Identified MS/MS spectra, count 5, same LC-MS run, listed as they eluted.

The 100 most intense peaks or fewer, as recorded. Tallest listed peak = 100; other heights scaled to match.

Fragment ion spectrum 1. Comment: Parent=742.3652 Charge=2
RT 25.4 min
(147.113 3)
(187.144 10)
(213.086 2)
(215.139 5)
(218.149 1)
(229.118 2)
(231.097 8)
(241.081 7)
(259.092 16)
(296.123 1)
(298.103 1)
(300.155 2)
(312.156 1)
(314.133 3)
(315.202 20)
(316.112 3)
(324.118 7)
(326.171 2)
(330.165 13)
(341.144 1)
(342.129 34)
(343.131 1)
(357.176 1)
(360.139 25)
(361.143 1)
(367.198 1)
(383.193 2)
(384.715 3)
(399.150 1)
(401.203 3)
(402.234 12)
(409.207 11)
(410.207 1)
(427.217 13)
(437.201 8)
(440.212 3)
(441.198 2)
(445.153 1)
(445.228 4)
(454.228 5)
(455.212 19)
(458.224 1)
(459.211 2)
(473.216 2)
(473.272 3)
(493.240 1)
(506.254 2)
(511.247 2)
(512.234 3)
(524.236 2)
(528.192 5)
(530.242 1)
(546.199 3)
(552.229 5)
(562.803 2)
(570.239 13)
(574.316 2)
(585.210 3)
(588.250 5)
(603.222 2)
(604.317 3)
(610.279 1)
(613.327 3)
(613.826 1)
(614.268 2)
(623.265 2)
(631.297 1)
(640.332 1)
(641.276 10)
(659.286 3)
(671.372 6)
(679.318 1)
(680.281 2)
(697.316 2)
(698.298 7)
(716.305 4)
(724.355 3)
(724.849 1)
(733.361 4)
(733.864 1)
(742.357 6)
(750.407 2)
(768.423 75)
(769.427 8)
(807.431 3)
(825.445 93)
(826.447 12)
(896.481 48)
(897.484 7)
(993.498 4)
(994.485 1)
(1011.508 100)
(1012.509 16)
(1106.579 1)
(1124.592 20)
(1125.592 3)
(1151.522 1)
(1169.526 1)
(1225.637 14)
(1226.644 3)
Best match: EETIDAGPPTASPAK
Est. probability: 99%
Chemical formula: C63H102N16O25 | Theoretical neutral mass: 1482.7202 Da | Share of listed intensity explained: 85%
Fragment ions: 147.113 -> y1, 218.149 -> y2, 315.202 -> y3, 402.234 -> y4, 473.272 -> y5, 574.316 -> y6, 671.372 -> y7, 768.423 -> y8, 384.715 -> y8^2, 825.445 -> y9, 896.481 -> y10, 1011.508 -> y11, 506.254 -> y11^2, 1124.592 -> y12, 562.803 -> y12^2, 1225.637 -> y13, 613.327 -> y13^2, 259.092 -> b2, 360.139 -> b3, 588.250 -> b5, 659.286 -> b6, 716.305 -> b7, 1169.526 -> b12, 750.407 -> y8-18, 807.431 -> y9-18, 993.498 -> y11-18, 994.485 -> y11-17, 1106.579 -> y12-18, 604.317 -> y13-18^2, 241.081 -> b2-18, 342.129 -> b3-18, 455.212 -> b4-18, 570.239 -> b5-18, 641.276 -> b6-18, 698.298 -> b7-18, 1151.522 -> b12-18, 231.097 -> a2, 631.297 -> a6, 733.361 -> parent-18^2, 187.144 -> internal-TI-28, 215.139 -> internal-TI, 229.118 -> internal-ID, 300.155 -> internal-IDA, 312.156 -> internal-TID-18, 330.165 -> internal-TID, 341.144 -> internal-DAGP, 357.176 -> internal-IDAG, 367.198 -> internal-PPTA, 401.203 -> internal-TIDA, 454.228 -> internal-PPTAS, 459.211 -> internal-ETID, 343.131 -> b3-18 13C, 361.143 -> b3 13C, 613.826 -> y13^2 13C, 733.864 -> parent-18^2 13C, 769.427 -> y8 13C, 826.447 -> y9 13C, 897.484 -> y10 13C, 1012.509 -> y11 13C, 1125.592 -> y12 13C, 1226.644 -> y13 13C

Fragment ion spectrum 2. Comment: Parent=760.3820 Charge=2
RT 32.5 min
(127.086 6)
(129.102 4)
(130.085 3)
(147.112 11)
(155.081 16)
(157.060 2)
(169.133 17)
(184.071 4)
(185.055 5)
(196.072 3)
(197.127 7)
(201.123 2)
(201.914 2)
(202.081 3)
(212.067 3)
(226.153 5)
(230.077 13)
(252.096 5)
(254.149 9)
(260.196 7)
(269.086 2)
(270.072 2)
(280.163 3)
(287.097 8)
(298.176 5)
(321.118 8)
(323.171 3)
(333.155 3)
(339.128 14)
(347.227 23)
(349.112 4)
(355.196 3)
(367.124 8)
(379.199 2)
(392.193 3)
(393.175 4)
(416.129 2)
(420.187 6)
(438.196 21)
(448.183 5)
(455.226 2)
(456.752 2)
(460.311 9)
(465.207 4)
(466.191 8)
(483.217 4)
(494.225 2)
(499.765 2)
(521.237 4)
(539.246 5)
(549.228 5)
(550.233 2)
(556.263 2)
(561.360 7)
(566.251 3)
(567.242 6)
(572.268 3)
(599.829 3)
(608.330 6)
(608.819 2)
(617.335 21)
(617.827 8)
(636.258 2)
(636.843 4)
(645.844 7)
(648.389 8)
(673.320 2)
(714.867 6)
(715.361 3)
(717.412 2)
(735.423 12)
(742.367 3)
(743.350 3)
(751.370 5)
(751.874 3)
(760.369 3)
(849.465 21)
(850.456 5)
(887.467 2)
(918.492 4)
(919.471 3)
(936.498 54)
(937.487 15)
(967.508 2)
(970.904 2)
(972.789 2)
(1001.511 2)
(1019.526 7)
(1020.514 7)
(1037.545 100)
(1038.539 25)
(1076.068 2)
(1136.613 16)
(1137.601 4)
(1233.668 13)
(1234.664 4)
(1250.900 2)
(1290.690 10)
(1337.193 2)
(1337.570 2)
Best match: DNGPVTSNSSTLSLK
Est. probability: 99%
Chemical formula: C62H106N18O26 | Theoretical neutral mass: 1518.7526 Da | Share of listed intensity explained: 69%
Fragment ions: 147.112 -> y1, 260.196 -> y2, 347.227 -> y3, 460.311 -> y4, 561.360 -> y5, 648.389 -> y6, 735.423 -> y7, 849.465 -> y8, 936.498 -> y9, 1037.545 -> y10, 1136.613 -> y11, 1233.668 -> y12, 617.335 -> y12^2, 1290.690 -> y13, 645.844 -> y13^2, 230.077 -> b2, 287.097 -> b3, 483.217 -> b5, 129.102 -> y1-18, 130.085 -> y1-17, 717.412 -> y7-18, 918.492 -> y9-18, 919.471 -> y9-17, 1019.526 -> y10-18, 1020.514 -> y10-17, 608.330 -> y12-18^2, 608.819 -> y12-17^2, 636.843 -> y13-18^2, 212.067 -> b2-18, 269.086 -> b3-18, 270.072 -> b3-17, 367.124 -> b4-17, 465.207 -> b5-18, 466.191 -> b5-17, 566.251 -> b6-18, 567.242 -> b6-17, 202.081 -> a2, 455.226 -> a5, 751.370 -> parent-18^2, 127.086 -> internal-GP-28, 155.081 -> internal-GP, 169.133 -> internal-PV-28, 197.127 -> internal-PV, 201.123 -> internal-VT, 254.149 -> internal-GPV, 280.163 -> internal-PVT-18, 298.176 -> internal-PVT, 355.196 -> internal-GPVT, 751.874 -> parent-18^2 13C, 1234.664 -> y12 13C

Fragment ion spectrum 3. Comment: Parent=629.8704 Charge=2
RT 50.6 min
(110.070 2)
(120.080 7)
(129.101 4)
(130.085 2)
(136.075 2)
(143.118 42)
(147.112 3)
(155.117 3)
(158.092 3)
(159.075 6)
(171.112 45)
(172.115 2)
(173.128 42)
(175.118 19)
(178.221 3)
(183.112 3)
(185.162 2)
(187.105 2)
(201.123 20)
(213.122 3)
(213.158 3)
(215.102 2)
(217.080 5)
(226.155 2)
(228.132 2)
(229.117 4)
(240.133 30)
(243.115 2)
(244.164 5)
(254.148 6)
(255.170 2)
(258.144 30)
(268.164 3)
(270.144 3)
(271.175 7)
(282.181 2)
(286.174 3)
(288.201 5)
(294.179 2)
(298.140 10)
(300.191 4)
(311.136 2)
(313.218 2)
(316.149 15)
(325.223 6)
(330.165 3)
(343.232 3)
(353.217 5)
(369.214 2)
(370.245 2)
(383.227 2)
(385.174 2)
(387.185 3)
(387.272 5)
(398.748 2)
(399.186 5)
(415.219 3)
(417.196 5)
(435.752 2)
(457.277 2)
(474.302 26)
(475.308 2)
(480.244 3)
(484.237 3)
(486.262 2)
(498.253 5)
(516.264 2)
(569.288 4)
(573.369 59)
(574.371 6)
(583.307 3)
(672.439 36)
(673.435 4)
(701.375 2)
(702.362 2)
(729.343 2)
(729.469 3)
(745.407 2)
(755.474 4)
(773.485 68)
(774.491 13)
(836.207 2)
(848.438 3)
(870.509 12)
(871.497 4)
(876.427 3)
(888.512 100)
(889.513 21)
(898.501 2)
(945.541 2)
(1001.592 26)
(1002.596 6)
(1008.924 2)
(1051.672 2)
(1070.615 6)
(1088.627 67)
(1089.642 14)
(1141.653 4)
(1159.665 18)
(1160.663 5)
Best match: VASLDTVVSVLR
Est. probability: 99%
Chemical formula: C55H99N15O18 | Theoretical neutral mass: 1257.7293 Da | Share of listed intensity explained: 85%
Fragment ions: 175.118 -> y1, 288.201 -> y2, 387.272 -> y3, 474.302 -> y4, 573.369 -> y5, 672.439 -> y6, 773.485 -> y7, 888.512 -> y8, 1001.592 -> y9, 1088.627 -> y10, 1159.665 -> y11, 171.112 -> b2, 258.144 -> b3, 158.092 -> y1-17, 271.175 -> y2-17, 370.245 -> y3-17, 457.277 -> y4-17, 755.474 -> y7-18, 870.509 -> y8-18, 435.752 -> y8-18^2, 1070.615 -> y10-18, 1141.653 -> y11-18, 240.133 -> b3-18, 353.217 -> b4-18, 569.288 -> b6-18, 143.118 -> a2, 159.075 -> internal-AS, 173.128 -> internal-SL-28, 183.112 -> internal-SL-18, 187.105 -> internal-VS, 201.123 -> internal-SL, 213.158 -> internal-VL, 217.080 -> internal-DT, 229.117 -> internal-LD, 268.164 -> internal-VVS-18, 282.181 -> internal-TVV-18, 286.174 -> internal-VVS, 298.140 -> internal-SLD-18, 300.191 -> internal-TVV, 316.149 -> internal-SLD, 330.165 -> internal-LDT, 387.185 -> internal-ASLD, 415.219 -> internal-DTVV, 417.196 -> internal-SLDT, 172.115 -> b2 13C, 475.308 -> y4 13C, 574.371 -> y5 13C, 774.491 -> y7 13C, 889.513 -> y8 13C, 1002.596 -> y9 13C, 1160.663 -> y11 13C

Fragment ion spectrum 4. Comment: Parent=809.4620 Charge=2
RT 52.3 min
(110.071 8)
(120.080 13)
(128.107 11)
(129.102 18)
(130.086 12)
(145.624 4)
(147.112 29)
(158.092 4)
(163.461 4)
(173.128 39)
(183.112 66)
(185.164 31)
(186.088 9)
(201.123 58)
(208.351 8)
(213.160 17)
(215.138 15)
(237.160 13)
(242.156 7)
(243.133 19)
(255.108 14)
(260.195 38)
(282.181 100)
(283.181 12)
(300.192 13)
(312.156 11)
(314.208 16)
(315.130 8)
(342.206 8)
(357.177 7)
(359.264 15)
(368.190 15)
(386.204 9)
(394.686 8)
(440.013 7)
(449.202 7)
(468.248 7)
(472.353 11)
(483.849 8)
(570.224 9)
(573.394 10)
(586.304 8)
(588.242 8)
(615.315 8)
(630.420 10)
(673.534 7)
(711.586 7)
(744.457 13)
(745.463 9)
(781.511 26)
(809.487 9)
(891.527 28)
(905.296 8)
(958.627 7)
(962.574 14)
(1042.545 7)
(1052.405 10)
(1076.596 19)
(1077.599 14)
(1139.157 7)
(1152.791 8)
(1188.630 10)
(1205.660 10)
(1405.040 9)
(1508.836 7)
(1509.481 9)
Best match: VTVLENAFNGTLVIK
Est. probability: 99%
Chemical formula: C74H124N18O22 | Theoretical neutral mass: 1616.9138 Da | Share of listed intensity explained: 70%
Fragment ions: 147.112 -> y1, 260.195 -> y2, 359.264 -> y3, 472.353 -> y4, 573.394 -> y5, 630.420 -> y6, 744.457 -> y7, 891.527 -> y8, 962.574 -> y9, 1076.596 -> y10, 1205.660 -> y11, 201.123 -> b2, 300.192 -> b3, 129.102 -> y1-18, 130.086 -> y1-17, 1188.630 -> y11-17, 183.112 -> b2-18, 282.181 -> b3-18, 173.128 -> a2, 158.092 -> internal-NA-28, 185.164 -> internal-VL-28, 186.088 -> internal-NA, 213.160 -> internal-VL, 215.138 -> internal-TL, 243.133 -> internal-LE, 314.208 -> internal-TVL, 315.130 -> internal-ENA, 357.177 -> internal-LEN, 386.204 -> internal-NGTL, 120.080 -> imm F, 283.181 -> b3-18 13C, 745.463 -> y7 13C, 1077.599 -> y10 13C

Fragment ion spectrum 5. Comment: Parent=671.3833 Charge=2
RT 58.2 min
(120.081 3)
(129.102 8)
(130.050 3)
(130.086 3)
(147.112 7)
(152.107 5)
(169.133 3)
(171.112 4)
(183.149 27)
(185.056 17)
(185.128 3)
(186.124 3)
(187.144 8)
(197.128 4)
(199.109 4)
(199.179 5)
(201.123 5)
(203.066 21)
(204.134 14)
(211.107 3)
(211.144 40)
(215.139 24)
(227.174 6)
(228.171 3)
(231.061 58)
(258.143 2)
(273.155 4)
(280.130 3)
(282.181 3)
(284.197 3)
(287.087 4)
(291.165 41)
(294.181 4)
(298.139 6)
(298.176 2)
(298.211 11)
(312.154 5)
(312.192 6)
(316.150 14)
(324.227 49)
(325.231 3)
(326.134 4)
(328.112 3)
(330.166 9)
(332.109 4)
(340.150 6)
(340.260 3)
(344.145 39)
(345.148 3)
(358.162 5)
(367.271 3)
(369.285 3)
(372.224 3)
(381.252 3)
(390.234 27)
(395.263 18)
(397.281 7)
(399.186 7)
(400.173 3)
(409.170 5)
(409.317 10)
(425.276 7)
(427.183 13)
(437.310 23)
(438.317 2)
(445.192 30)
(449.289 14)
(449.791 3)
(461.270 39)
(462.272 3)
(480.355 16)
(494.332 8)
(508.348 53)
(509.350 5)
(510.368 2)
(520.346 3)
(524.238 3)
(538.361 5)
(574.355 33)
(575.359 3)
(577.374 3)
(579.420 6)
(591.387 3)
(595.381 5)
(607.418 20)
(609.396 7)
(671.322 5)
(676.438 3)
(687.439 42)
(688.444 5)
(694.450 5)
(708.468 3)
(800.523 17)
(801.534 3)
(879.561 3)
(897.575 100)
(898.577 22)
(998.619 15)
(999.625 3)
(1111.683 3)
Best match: DDLTPLLLAVSGK
Est. probability: 99%
Chemical formula: C60H104N14O20 | Theoretical neutral mass: 1340.7551 Da | Share of listed intensity explained: 82%
Fragment ions: 147.112 -> y1, 204.134 -> y2, 291.165 -> y3, 390.234 -> y4, 461.270 -> y5, 574.355 -> y6, 687.439 -> y7, 800.523 -> y8, 897.575 -> y9, 449.289 -> y9^2, 998.619 -> y10, 231.061 -> b2, 344.145 -> b3, 445.192 -> b4, 129.102 -> y1-18, 130.086 -> y1-17, 186.124 -> y2-18, 273.155 -> y3-18, 372.224 -> y4-18, 879.561 -> y9-18, 326.134 -> b3-18, 427.183 -> b4-18, 524.238 -> b5-18, 203.066 -> a2, 316.150 -> a3, 171.112 -> internal-AV, 183.149 -> internal-PL-28, 185.128 -> internal-LA, 187.144 -> internal-LT-28, 197.128 -> internal-LT-18, 199.109 -> internal-TP, 199.179 -> internal-LL-28, 211.144 -> internal-PL, 215.139 -> internal-LT, 227.174 -> internal-LL, 258.143 -> internal-AVS, 284.197 -> internal-LAV, 294.181 -> internal-LTP-18, 298.211 -> internal-LLA, 312.154 -> internal-DLT-18, 312.192 -> internal-LTP, 324.227 -> internal-PLL, 330.166 -> internal-DLT, 340.260 -> internal-LLL, 397.281 -> internal-LLAV, 425.276 -> internal-LTPL, 437.310 -> internal-PLLL, 508.348 -> internal-PLLLA, 607.418 -> internal-PLLLAV, 325.231 -> internal-PLL 13C, 345.148 -> b3 13C, 438.317 -> internal-PLLL 13C, 449.791 -> y9^2 13C, 462.272 -> y5 13C, 509.350 -> internal-PLLLA 13C, 575.359 -> y6 13C, 688.444 -> y7 13C, 898.577 -> y9 13C, 999.625 -> y10 13C

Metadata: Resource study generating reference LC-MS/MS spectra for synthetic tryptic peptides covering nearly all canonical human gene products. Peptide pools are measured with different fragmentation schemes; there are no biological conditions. Experimental condition: run type: standard. The peptide ions were fragmented by HCD. Source: synthetic peptides.